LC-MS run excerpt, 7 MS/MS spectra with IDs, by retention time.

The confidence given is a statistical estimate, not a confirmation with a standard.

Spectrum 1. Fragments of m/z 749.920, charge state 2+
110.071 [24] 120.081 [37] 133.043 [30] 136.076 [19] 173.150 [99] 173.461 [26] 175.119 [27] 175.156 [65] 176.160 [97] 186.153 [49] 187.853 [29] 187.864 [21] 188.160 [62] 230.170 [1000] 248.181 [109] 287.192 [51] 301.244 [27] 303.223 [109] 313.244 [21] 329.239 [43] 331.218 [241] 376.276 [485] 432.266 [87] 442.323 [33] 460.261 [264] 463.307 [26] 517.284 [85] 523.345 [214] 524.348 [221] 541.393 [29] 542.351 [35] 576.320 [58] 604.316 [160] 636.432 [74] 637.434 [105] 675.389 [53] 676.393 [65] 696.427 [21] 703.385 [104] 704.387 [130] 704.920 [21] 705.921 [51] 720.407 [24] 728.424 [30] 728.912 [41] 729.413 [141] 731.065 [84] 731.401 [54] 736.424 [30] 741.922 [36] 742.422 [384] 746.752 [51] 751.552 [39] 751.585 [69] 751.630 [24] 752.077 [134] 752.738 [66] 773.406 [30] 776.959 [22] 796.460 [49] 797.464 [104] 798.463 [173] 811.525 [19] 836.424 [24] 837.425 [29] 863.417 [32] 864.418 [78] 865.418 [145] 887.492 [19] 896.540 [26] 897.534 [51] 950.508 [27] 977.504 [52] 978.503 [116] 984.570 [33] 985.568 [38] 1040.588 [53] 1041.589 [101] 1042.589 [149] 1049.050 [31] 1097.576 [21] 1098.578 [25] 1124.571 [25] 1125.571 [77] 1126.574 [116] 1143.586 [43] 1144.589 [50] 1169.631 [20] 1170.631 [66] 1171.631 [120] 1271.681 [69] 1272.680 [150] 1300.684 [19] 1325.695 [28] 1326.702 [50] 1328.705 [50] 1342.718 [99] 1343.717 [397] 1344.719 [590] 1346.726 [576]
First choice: [TMT6plex]-TEGSVC[Carbamidomethyl]LFK[TMT6plex]
Confidence in the match: 99%
Not ruled out: n/a
Neutral mass: 1497.825 Da
Residues the ladder does not order: none
Assigned peaks: 376.276 is y(1); 523.345 is y(2); 636.432 is y(3); 796.460 is y(4); 331.218 is b(1); 460.261 is b(2); 517.284 is b(3); 604.316 is b(4); 703.385 is b(5); 863.417 is b(6); 303.223 is a(1); 432.266 is a(2); 576.320 is a(4); 675.389 is a(5); 120.081 is imm F; 133.043 is imm C(cam); 230.170 is intact tag

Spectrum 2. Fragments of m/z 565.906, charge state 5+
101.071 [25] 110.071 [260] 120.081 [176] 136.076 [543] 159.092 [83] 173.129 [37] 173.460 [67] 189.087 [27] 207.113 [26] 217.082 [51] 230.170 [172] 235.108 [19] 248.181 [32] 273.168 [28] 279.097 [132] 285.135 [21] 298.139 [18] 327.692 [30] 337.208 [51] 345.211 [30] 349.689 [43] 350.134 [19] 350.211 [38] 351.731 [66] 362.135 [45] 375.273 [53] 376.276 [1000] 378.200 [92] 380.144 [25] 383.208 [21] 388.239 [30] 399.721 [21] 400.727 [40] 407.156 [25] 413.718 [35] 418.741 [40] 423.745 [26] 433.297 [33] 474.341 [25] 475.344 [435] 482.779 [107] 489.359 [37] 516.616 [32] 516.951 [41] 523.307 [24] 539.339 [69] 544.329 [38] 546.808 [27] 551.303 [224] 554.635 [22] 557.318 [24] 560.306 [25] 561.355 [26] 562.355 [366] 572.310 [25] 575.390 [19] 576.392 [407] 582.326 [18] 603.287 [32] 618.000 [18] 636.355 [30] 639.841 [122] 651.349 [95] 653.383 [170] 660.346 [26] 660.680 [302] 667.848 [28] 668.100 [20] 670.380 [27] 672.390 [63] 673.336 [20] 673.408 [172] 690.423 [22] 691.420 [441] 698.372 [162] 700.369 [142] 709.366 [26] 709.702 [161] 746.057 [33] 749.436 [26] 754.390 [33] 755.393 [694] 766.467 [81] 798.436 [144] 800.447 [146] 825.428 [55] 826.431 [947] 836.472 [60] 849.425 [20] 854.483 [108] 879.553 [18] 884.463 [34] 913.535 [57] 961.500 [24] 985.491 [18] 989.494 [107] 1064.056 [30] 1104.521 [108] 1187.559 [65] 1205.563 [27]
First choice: [TMT6plex]-K[TMT6plex]DFDQADTFRPAEFHWK[TMT6plex]
Confidence in the match: 99%
Not ruled out: n/a
Neutral mass: 2824.494 Da
Residues the ladder does not order: K1-D2, F3-D4, T8-R10, P11-E13
Assigned peaks: 376.276 is y(1); 562.355 is y(2); 350.211 is y(3)++; 423.745 is y(4)++; 572.310 is y(7)++; 516.616 is y(10)+++; 351.731 is b(2)++; 482.779 is b(4)++; 546.808 is b(5)++; 582.326 is b(6)++; 639.841 is b(7)++; 660.680 is b(13)+++; 1064.056 is b(14)++; 709.702 is b(14)+++; 755.393 is b(15)+++; 273.168 is y(2)-NH3++; 298.139 is internal-PAE; 101.071 is imm Q; 110.071 is imm H; 120.081 is imm F; 159.092 is imm W; 230.170 is intact tag; 516.951 is y(10)+++ isotope

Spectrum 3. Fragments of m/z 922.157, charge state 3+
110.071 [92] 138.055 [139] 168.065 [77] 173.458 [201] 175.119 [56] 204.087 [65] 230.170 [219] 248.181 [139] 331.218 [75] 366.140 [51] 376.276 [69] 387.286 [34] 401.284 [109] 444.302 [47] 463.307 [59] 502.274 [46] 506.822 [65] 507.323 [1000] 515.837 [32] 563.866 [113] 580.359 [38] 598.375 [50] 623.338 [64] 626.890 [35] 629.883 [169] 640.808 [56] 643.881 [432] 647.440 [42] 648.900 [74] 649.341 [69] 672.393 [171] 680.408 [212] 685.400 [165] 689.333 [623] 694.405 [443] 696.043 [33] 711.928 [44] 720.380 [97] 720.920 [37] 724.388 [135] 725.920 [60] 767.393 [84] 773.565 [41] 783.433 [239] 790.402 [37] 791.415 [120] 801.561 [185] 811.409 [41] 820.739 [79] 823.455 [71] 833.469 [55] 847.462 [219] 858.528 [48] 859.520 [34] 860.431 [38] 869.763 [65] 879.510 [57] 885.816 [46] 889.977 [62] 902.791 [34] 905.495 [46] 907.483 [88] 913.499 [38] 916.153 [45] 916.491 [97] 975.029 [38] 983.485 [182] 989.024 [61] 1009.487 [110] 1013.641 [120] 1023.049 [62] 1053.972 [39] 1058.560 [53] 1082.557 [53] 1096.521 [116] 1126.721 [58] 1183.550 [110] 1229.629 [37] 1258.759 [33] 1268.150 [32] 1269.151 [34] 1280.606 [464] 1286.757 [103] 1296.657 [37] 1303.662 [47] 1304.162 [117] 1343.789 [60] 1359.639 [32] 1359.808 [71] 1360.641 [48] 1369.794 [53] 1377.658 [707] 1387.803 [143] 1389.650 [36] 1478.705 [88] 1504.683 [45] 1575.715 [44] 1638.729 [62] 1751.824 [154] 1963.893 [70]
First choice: [TMT6plex]-TLK[TMT6plex]PDIC[Carbamidomethyl]TPPSSSMAAFANAAR
Confidence in the match: 99%
Not ruled out: n/a
Neutral mass: 2763.449 Da
Residues the ladder does not order: P4-D5, S13-M14, A18-A21
Assigned peaks: 175.119 is y(1); 502.274 is y(5); 649.341 is y(6); 720.380 is y(7); 791.415 is y(8); 1009.487 is y(10); 1096.521 is y(11); 1183.550 is y(12); 1280.606 is y(13); 640.808 is y(13)++; 1377.658 is y(14); 689.333 is y(14)++; 1478.705 is y(15); 1638.729 is y(16); 1751.824 is y(17); 1963.893 is y(19); 331.218 is b(1); 444.302 is b(2); 801.561 is b(3); 401.284 is b(3)++; 1013.641 is b(5); 507.323 is b(5)++; 1126.721 is b(6); 563.866 is b(6)++; 1286.757 is b(7); 643.881 is b(7)++; 1387.803 is b(8); 694.405 is b(8)++; 1023.049 is b(15)++; 1058.560 is b(16)++; 1359.639 is y(14)-H2O; 1360.641 is y(14)-NH3; 1369.794 is b(8)-H2O; 685.400 is b(8)-H2O++; 913.499 is b(13)-NH3++; 773.565 is a(3); 1258.759 is a(7); 1359.808 is a(8); 916.153 is precursor-H2O+++; 230.170 is intact tag; 916.491 is precursor-H2O+++ isotope

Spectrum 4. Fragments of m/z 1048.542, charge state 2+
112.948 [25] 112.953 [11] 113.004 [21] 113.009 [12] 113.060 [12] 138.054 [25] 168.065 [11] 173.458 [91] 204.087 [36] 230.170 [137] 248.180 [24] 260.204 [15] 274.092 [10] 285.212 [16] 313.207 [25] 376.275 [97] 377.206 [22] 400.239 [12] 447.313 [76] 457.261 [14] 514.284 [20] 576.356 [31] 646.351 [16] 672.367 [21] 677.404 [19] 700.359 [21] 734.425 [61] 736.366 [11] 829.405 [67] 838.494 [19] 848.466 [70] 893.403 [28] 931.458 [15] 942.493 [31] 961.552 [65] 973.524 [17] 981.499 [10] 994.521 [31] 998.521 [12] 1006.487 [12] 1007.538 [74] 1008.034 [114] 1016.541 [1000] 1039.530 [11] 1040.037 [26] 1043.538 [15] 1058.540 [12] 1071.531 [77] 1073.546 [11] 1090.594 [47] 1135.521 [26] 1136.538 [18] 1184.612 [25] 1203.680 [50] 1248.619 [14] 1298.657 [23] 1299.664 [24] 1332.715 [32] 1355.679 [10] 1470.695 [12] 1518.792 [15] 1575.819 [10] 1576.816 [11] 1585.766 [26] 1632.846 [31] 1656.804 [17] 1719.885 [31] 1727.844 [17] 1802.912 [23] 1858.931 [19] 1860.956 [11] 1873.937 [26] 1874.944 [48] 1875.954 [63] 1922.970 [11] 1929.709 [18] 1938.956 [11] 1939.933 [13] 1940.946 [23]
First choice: [TMT6plex]-M[Oxidation]SGGWELELNGTEAK[TMT6plex]
Confidence in the match: 99%
Not ruled out: n/a
Neutral mass: 2095.069 Da
Residues the ladder does not order: none
Assigned peaks: 376.275 is y(1); 447.313 is y(2); 576.356 is y(3); 677.404 is y(4); 734.425 is y(5); 848.466 is y(6); 961.552 is y(7); 1090.594 is y(8); 1203.680 is y(9); 1332.715 is y(10); 1518.792 is y(11); 1575.819 is y(12); 1632.846 is y(13); 1719.885 is y(14); 377.206 is b(1); 893.403 is b(6); 1006.487 is b(7); 1135.521 is b(8); 1248.619 is b(9); 400.239 is b(2)-CH4SO; 457.261 is b(3)-CH4SO; 514.284 is b(4)-CH4SO; 700.359 is b(5)-CH4SO; 829.405 is b(6)-CH4SO; 942.493 is b(7)-CH4SO; 1071.531 is b(8)-CH4SO; 1184.612 is b(9)-CH4SO; 1298.657 is b(10)-CH4SO; 1355.679 is b(11)-CH4SO; 1585.766 is b(13)-CH4SO; 1656.804 is b(14)-CH4SO; 1016.541 is precursor-CH4SO++; 1039.530 is precursor-H2O++; 1040.037 is precursor-NH3++; 230.170 is intact tag; 1299.664 is b(10)-CH4SO isotope; 1576.816 is y(12) isotope

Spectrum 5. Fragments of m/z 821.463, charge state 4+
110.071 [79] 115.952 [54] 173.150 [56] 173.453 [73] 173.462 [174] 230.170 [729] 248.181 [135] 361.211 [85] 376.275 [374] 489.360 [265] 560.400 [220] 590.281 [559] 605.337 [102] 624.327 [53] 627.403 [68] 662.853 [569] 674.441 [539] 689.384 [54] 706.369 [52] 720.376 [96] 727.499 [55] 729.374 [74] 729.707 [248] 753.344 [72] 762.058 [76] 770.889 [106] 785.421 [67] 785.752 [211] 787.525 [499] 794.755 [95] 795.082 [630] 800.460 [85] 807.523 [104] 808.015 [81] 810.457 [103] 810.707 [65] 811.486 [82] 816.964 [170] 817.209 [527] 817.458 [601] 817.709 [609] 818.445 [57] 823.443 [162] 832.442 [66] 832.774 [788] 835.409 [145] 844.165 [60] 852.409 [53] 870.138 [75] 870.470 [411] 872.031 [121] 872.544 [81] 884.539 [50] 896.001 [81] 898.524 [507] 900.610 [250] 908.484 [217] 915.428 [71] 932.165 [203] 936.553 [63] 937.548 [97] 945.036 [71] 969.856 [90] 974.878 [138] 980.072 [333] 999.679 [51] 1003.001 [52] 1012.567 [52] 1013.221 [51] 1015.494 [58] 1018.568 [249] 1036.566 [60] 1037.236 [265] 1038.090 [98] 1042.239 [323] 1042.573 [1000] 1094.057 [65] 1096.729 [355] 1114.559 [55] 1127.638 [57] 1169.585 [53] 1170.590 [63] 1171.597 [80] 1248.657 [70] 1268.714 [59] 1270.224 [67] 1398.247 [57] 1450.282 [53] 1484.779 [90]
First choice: [TMT6plex]-MNDYVK[TMT6plex]DSEEC[Carbamidomethyl]K[TMT6plex]PVIINALK[TMT6plex]
Confidence in the match: 99%
Not ruled out: n/a
Neutral mass: 3281.823 Da
Residues the ladder does not order: N2-D3
Assigned peaks: 376.275 is y(1); 489.360 is y(2); 560.400 is y(3); 674.441 is y(4); 787.525 is y(5); 900.610 is y(6); 999.679 is y(7); 1096.729 is y(8); 727.499 is y(9)++; 872.031 is y(11)++; 936.553 is y(12)++; 980.072 is y(13)++; 844.165 is y(16)+++; 898.524 is y(17)+++; 974.878 is y(19)+++; 361.211 is b(1); 590.281 is b(3); 753.344 is b(4); 852.409 is b(5); 605.337 is b(6)++; 662.853 is b(7)++; 706.369 is b(8)++; 770.889 is b(9)++; 835.409 is b(10)++; 915.428 is b(11)++; 1094.057 is b(12)++; 729.707 is b(12)+++; 762.058 is b(13)+++; 795.082 is b(14)+++; 1248.657 is b(15)++; 832.774 is b(15)+++; 870.470 is b(16)+++; 908.484 is b(17)+++; 932.165 is b(18)+++; 969.856 is b(19)+++; 816.964 is precursor-H2O++++; 817.209 is precursor-NH3++++; 230.170 is intact tag; 817.458 is precursor-NH3++++ isotope; 817.709 is precursor-NH3++++ 2nd isotope

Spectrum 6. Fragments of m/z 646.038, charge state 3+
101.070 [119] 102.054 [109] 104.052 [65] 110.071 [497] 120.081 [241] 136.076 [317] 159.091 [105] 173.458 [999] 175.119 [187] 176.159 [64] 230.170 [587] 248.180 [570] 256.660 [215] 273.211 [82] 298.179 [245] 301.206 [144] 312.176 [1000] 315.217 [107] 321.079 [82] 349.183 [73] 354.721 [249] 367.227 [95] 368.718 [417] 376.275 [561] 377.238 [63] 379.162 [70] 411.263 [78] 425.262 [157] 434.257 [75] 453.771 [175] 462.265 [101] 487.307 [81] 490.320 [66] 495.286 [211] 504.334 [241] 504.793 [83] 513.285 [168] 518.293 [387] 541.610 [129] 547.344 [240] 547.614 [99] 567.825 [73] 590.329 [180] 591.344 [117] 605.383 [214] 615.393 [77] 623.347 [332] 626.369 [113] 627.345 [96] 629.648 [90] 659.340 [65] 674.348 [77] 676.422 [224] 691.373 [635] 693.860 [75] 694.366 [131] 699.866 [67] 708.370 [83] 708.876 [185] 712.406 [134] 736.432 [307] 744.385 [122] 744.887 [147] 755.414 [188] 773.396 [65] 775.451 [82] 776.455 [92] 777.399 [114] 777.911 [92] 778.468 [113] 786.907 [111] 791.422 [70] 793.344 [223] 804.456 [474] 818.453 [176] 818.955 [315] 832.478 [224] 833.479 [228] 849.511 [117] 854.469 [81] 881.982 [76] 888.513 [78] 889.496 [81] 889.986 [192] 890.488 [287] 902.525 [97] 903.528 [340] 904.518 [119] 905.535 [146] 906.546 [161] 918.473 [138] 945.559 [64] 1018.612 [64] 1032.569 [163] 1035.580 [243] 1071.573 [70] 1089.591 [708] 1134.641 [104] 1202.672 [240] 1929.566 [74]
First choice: [TMT6plex]-APDLEYLFEK[TMT6plex]PR
Confidence in the match: 90%
Not ruled out: n/a
Neutral mass: 1935.092 Da
Residues the ladder does not order: P2-D3, F8-E9, K10-P11
Assigned peaks: 175.119 is y(1); 315.217 is y(3)++; 905.535 is y(5); 1018.612 is y(6); 591.344 is y(7)++; 712.406 is y(9)++; 818.453 is y(11)++; 301.206 is b(1); 513.285 is b(3); 626.369 is b(4); 755.414 is b(5); 918.473 is b(6); 888.513 is y(5)-NH3; 273.211 is a(1); 102.054 is imm E; 120.081 is imm F; 136.076 is imm Y; 230.170 is intact tag; 818.955 is y(11)++ isotope; 906.546 is y(5) isotope

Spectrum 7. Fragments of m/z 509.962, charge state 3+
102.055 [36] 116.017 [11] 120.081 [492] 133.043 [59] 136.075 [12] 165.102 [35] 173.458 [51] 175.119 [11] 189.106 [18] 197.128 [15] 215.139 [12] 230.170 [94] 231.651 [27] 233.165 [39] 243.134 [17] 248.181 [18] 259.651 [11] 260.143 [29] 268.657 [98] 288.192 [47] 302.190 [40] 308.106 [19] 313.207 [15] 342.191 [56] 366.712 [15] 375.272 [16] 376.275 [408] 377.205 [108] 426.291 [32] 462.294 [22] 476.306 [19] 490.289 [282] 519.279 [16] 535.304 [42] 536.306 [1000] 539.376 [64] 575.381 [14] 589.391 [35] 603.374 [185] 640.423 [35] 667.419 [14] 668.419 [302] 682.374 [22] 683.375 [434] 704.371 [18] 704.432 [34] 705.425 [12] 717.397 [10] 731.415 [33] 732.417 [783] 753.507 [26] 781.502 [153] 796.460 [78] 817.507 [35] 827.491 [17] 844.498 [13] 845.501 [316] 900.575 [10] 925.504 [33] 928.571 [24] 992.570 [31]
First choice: [TMT6plex]-M[Oxidation]LLELFC[Carbamidomethyl]K[TMT6plex]
Confidence in the match: 99%
Not ruled out: n/a
Neutral mass: 1526.864 Da
Residues the ladder does not order: none
Assigned peaks: 376.275 is y(1); 536.306 is y(2); 268.657 is y(2)++; 683.375 is y(3); 342.191 is y(3)++; 796.460 is y(4); 925.504 is y(5); 377.205 is b(1); 490.289 is b(2); 603.374 is b(3); 732.417 is b(4); 845.501 is b(5); 992.570 is b(6); 519.279 is y(2)-NH3; 260.143 is y(2)-NH3++; 426.291 is b(2)-CH4SO; 539.376 is b(3)-CH4SO; 668.419 is b(4)-CH4SO; 781.502 is b(5)-CH4SO; 827.491 is b(5)-H2O; 928.571 is b(6)-CH4SO; 462.294 is a(2); 575.381 is a(3); 817.507 is a(5); 215.139 is internal-LE-CO; 243.134 is internal-LE; 308.106 is internal-FC[Carbamidomethyl]; 102.055 is imm E; 120.081 is imm F; 133.043 is imm C(cam); 230.170 is intact tag

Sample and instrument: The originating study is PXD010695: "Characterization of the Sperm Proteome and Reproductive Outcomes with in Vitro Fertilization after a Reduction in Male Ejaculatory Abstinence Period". Organism of origin: Homo sapiens. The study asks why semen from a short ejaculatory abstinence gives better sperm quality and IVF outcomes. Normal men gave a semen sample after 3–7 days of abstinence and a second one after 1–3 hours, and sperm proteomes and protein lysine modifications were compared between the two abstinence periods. Conditions of this sample: material: sperm from semen; clinical group: normal. The protease here was trypsin. Peptides were fragmented with HCD and the spectra were recorded on Orbitrap Fusion.